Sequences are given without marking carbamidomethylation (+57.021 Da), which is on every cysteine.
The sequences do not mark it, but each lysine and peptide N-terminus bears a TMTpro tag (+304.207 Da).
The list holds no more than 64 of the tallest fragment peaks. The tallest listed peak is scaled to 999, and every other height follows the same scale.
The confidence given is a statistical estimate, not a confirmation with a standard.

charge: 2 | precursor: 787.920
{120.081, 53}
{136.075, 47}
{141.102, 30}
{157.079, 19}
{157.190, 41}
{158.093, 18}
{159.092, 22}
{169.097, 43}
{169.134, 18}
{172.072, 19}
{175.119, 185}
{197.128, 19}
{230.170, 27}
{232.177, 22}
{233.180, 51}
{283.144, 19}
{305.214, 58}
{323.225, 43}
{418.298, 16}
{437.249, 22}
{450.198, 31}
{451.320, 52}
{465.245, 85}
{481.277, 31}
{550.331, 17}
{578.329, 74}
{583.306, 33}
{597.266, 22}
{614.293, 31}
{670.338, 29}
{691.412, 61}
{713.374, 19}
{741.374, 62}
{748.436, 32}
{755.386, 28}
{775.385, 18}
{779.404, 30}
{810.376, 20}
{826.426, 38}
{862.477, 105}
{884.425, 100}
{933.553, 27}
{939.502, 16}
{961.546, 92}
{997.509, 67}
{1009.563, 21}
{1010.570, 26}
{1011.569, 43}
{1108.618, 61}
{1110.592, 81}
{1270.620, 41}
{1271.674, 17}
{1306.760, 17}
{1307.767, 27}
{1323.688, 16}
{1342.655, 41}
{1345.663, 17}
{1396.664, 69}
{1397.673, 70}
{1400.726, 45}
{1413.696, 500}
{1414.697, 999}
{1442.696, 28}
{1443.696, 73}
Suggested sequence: CLLGNVFYER (prob. 99%)
Calculated mass: 1573.8247 Da; Share of listed intensity explained: 34%; Bond coverage: 9 of 9; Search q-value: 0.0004; Source protein: Glycogen debranching enzyme (Agl, F8VPN4); Protein positions: 399-408; Species: Mus musculus; Observed mass: 1573.825 Da
Matched peaks: 175.119 (y1); 862.477 (b5); 884.425 (y7); 961.546 (b6); 465.245 (b1); 1110.592 (y9); 578.329 (b2); 997.509 (y8); 1108.618 (b7); 691.412 (b3); 305.214 (intact tag); 120.081 (imm(F)); 136.075 (imm(Y)); 1400.726 (b9); 748.436 (b4); 614.293 (y4); 450.198 (y3-NH3); 779.404 (precursor-NH3²⁺); 933.553 (a6); 597.266 (y4-NH3); 437.249 (a1); 810.376 (y6-NH3); 158.093 (y1-NH3); 550.331 (a2); 1271.674 (b8)

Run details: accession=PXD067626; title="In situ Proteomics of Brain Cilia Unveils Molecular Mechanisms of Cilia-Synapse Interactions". The specimen is from Mus musculus. Experimental condition: extract: streptavidin-enriched biotinylated proteins; fraction: fraction 9. The protein sample was treated with trypsin for digestion. Fragmentation | HCD.